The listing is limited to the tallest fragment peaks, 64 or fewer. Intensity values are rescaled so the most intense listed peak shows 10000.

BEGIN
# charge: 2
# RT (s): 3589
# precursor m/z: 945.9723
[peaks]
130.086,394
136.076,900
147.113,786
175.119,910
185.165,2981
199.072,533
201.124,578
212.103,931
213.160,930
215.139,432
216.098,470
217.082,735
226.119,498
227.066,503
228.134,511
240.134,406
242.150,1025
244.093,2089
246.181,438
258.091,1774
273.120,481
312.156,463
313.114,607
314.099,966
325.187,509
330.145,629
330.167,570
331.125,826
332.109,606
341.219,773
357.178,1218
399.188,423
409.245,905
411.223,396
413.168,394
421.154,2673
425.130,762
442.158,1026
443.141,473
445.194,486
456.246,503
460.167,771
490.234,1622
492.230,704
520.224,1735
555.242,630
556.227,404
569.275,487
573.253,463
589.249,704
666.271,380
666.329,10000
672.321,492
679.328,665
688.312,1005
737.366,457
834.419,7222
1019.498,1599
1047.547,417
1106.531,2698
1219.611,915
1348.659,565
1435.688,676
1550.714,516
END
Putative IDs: unassigned

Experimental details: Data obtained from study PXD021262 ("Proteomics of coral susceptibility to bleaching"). Recorded for this sample: organism: Montipora capitata; material: coral tissue and skeletal matrix. Proteins were cut into peptides with trypsin. These are HCD spectra acquired on Q Exactive.